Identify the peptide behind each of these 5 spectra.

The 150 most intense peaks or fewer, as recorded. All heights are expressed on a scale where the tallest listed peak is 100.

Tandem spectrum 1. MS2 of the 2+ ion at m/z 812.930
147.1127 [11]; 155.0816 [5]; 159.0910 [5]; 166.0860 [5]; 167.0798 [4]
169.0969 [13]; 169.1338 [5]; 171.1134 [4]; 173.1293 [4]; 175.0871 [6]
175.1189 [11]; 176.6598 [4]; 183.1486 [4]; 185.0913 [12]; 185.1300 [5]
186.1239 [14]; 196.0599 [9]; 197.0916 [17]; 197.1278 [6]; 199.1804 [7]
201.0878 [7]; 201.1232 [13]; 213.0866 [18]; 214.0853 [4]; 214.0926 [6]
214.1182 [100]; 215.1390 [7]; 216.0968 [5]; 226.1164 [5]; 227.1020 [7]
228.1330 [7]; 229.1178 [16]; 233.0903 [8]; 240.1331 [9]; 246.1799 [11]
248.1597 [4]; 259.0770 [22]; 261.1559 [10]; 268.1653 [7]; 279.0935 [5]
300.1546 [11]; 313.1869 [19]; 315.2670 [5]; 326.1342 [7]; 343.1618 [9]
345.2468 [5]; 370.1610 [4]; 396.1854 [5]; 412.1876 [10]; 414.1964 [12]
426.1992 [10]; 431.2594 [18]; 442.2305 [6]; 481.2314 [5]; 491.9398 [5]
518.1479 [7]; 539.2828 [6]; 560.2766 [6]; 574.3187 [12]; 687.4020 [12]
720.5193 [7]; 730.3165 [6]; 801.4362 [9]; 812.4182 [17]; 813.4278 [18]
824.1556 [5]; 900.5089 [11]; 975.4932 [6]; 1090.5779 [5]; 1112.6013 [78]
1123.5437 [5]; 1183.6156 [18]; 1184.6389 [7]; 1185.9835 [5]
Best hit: VNVEAPDVNLE(me)GLGGK (confidence 90%)
Modifications: methylation on E11
Chemical formula: C70H117N19O25
Order taken from the database: V1-N2, P6-D7, G12-L13
Fragment matches:
147.1127,y1
261.1559,y3
431.2594,y5
574.3187,y6
687.4020,y7
801.4362,y8
900.5089,y9
1112.6013,y11
1183.6156,y12
214.1182,b2
313.1869,b3
442.2305,b4
197.0916,b2-NH3
186.1239,a2
169.0969,int AP
171.1134,int GL
185.0913,int PD-CO
201.0878,int EA
201.1232,int VE-CO
213.0866,int PD
228.1330,int NL
229.1178,int VE
300.1546,int VEA
343.1618,int NVE
414.1964,int NVEA
426.1992,int PDVN
539.2828,int PDVNL
214.0926,int PD 13C

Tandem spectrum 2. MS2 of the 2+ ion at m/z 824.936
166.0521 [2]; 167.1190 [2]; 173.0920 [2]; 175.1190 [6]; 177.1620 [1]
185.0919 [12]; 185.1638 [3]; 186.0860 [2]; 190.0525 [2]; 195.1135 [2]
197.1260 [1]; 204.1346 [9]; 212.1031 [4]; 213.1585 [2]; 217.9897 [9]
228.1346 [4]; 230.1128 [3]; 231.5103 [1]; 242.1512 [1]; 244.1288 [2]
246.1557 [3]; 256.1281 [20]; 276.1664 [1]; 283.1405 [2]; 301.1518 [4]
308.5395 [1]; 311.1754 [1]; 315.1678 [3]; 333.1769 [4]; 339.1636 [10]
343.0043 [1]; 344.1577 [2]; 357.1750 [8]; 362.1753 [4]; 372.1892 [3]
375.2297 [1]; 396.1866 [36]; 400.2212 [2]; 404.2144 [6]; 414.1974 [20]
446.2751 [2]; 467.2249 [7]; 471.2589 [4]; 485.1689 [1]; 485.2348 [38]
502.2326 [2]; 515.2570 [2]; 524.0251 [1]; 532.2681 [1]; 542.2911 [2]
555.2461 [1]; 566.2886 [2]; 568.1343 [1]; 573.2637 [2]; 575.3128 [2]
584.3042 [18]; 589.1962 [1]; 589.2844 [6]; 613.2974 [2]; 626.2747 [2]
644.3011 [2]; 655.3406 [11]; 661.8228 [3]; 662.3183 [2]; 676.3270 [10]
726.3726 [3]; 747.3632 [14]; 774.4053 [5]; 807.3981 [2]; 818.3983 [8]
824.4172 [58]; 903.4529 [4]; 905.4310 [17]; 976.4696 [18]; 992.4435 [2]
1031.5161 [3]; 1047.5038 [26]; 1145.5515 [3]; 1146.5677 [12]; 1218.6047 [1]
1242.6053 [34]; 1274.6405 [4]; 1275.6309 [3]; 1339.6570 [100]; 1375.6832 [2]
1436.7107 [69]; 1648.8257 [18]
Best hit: LVPPPNQEAQEAVTR (confidence 99%)
Modifications: none
Chemical formula: C71H117N21O24
Order taken from the database: L1-V2, A9-Q10
Fragment matches:
175.1190,y1
276.1664,y2
375.2297,y3
446.2751,y4
575.3128,y5
774.4053,y7
903.4529,y8
1031.5161,y9
1145.5515,y10
1242.6053,y11
1339.6570,y12
1436.7107,y13
213.1585,b2
1274.6405,b12
613.2974,y11-NH3++
661.8228,y12-NH3++
185.1638,a2
662.3183,y12-NH3++ 13C

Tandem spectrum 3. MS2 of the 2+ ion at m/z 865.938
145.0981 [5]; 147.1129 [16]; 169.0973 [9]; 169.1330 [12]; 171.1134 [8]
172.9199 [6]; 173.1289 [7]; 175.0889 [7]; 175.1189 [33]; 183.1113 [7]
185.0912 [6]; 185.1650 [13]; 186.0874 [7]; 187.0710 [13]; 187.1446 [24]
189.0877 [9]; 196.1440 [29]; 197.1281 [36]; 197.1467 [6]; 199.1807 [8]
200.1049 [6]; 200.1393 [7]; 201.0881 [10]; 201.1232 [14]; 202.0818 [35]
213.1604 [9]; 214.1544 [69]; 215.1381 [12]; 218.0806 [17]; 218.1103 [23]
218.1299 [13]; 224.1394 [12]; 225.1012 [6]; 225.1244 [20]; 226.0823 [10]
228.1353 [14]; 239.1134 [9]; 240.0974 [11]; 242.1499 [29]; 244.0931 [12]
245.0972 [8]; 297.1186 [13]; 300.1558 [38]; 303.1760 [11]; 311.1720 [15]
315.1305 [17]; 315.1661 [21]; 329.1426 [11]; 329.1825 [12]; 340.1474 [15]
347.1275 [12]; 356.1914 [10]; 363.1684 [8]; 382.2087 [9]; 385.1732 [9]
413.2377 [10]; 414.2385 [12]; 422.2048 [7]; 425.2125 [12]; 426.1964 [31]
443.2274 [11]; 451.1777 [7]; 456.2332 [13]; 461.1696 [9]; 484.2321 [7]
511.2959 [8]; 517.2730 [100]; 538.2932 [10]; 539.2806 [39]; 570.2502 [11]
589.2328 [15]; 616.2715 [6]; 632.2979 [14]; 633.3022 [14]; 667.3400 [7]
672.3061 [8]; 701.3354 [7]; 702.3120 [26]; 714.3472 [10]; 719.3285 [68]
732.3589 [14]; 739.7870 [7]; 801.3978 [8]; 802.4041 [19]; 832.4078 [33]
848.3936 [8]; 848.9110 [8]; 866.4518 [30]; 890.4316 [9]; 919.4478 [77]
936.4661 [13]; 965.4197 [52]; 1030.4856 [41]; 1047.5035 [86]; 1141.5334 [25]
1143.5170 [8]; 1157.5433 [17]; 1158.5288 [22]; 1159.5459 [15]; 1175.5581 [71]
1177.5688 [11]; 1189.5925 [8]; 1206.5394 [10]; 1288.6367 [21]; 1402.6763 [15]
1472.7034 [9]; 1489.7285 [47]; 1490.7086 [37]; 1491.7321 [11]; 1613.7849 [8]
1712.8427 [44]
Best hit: QISNLQQSISDAE(me)QR (confidence 85%)
Modifications: methylation on E13
Chemical formula: C70H119N23O28
Order taken from the database: Q1-I2, A12-E13
Fragment matches:
175.1189,y1
303.1760,y2
517.2730,y4
632.2979,y5
719.3285,y6
832.4078,y7
919.4478,y8
1047.5035,y9
1175.5581,y10
1288.6367,y11
1402.6763,y12
1489.7285,y13
242.1499,b2
329.1825,b3
443.2274,b4
702.3120,y6-NH3
1030.4856,y9-NH3
1157.5433,y10-H2O
1158.5288,y10-NH3
1472.7034,y13-NH3
224.1394,b2-H2O
225.1244,b2-NH3
311.1720,b3-H2O
425.2125,b4-H2O
426.1964,b4-NH3
538.2932,b5-H2O
539.2806,b5-NH3
667.3400,b6-NH3
214.1544,a2
173.1289,int IS-CO
183.1113,int IS-H2O
187.0710,int DA
200.1393,int NL-CO
201.1232,int IS
202.0818,int SN
228.1353,int NL
315.1661,int ISN
356.1914,int NLQ

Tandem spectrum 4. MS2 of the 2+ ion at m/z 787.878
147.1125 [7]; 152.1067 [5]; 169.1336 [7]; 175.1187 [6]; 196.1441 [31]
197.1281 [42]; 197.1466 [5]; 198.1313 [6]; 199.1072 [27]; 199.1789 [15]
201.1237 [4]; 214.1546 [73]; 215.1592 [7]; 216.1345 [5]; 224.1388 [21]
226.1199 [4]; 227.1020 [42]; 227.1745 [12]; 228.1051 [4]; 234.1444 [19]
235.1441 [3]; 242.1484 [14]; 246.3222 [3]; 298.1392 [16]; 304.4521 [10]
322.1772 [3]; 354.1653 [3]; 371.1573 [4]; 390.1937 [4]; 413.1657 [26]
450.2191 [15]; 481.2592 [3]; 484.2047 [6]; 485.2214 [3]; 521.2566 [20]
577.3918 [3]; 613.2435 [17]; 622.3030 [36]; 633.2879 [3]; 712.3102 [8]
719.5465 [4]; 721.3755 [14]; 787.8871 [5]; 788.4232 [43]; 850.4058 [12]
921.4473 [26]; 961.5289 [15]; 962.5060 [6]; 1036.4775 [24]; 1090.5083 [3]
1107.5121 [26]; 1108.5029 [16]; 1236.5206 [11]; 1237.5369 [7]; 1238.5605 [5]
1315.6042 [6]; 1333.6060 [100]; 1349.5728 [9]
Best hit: QLPEADAEVTASESK (confidence 99%)
Modifications: none
Chemical formula: C65H107N17O28
Order taken from the database: Q1-L2, P3-E4, S12-E13
Fragment matches:
147.1125,y1
234.1444,y2
450.2191,y4
521.2566,y5
622.3030,y6
721.3755,y7
850.4058,y8
921.4473,y9
1036.4775,y10
1107.5121,y11
1333.6060,y13
242.1484,b2
216.1345,y2-H2O
1315.6042,y13-H2O
224.1388,b2-H2O
322.1772,b3-NH3
214.1546,a2
199.1072,int PE-CO
201.1237,int VT
227.1020,int PE
298.1392,int PEA
413.1657,int PEAD
484.2047,int PEADA
613.2435,int PEADAE
215.1592,a2 13C
228.1051,int PE 13C

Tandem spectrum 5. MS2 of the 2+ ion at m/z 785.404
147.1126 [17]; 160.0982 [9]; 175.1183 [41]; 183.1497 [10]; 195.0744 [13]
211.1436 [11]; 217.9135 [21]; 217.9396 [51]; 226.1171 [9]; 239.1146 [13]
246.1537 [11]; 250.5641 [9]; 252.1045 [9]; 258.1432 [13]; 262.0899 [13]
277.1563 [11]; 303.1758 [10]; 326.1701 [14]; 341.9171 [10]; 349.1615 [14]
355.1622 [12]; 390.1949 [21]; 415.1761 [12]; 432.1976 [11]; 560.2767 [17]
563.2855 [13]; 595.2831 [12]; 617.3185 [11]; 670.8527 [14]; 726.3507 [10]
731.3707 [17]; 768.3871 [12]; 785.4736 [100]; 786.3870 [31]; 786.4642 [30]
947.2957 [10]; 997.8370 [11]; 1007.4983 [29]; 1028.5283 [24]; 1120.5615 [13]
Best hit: PNHTIYINNLNEK (confidence 99%)
Modifications: none
Chemical formula: C69H108N20O22
Order taken from the database: P1-H3, T4-I5, N9-L10, N11-E12
Fragment matches:
147.1126,y1
390.1949,y3
617.3185,y5
731.3707,y6
1007.4983,y8
349.1615,b3
563.2855,b5
726.3507,b6
258.1432,y2-H2O
670.8527,y11-H2O++
195.0744,b2-NH3
432.1976,b4-H2O
355.1622,b6-NH3++

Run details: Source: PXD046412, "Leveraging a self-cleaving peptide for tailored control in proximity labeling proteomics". organism=Homo sapiens. Protein digestion was performed with trypsin. For these measurements the instrument was Q Exactive HF. Note that fragments of known charge are reported as if singly charged.